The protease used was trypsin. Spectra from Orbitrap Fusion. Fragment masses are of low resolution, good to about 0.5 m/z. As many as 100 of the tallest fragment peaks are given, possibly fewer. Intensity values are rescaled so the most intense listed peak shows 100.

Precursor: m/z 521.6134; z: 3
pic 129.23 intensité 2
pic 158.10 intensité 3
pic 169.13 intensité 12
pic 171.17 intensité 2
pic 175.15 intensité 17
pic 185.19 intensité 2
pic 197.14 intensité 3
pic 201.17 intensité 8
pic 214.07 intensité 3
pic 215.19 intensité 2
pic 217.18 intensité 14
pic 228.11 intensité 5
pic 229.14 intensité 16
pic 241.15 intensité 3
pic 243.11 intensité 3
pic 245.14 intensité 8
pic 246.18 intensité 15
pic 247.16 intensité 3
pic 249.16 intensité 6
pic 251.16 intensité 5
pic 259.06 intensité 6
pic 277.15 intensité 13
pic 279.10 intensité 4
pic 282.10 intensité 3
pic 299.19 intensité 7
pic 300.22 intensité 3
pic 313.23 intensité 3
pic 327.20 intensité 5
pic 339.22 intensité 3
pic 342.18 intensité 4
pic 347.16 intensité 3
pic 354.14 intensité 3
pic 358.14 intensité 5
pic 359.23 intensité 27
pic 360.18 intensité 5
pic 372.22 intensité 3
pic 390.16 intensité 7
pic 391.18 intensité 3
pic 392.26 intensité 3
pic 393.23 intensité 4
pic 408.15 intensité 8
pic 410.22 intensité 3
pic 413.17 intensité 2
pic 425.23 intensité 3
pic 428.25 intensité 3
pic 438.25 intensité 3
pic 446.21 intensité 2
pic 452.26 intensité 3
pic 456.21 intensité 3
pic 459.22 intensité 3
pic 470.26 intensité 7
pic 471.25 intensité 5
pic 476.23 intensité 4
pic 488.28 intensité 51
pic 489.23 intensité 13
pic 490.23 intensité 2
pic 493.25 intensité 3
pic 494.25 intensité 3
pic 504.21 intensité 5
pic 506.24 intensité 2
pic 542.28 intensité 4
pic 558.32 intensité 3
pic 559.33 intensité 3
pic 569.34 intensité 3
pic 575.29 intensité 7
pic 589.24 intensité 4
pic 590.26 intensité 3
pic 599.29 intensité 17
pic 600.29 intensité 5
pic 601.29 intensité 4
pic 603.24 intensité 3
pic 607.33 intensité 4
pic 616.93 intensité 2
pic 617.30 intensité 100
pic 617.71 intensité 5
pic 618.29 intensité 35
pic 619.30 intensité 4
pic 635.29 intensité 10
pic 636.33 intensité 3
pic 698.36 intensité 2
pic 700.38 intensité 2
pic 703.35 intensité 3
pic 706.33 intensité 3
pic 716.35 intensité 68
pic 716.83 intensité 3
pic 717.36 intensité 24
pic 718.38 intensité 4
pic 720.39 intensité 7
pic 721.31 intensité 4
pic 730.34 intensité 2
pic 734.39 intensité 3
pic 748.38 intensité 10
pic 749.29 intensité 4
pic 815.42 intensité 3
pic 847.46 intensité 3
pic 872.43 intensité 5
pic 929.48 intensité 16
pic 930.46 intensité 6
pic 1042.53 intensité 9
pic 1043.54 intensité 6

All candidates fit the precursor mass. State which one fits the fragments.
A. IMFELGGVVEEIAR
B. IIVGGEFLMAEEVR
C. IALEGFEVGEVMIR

Answer: A

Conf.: almost certain, 99%
Peak assignments:
m/z 175.15: y1
m/z 246.18: y2
m/z 359.23: y3
m/z 488.28: y4
m/z 617.30: y5
m/z 716.35: y6
m/z 815.42: y7
m/z 408.15: y7++
m/z 872.43: y8
m/z 929.48: y9
m/z 1042.53: y10
m/z 245.14: b2
m/z 748.38: b7
m/z 847.46: b8
m/z 229.14: y2-NH3
m/z 470.26: y4-H2O
m/z 599.29: y5-H2O
m/z 698.36: y6-H2O
m/z 217.18: a2
m/z 360.18: y3 isotope
m/z 489.23: y4 isotope
m/z 749.29: b7 isotope
m/z 930.46: y9 isotope
m/z 1043.54: y10 isotope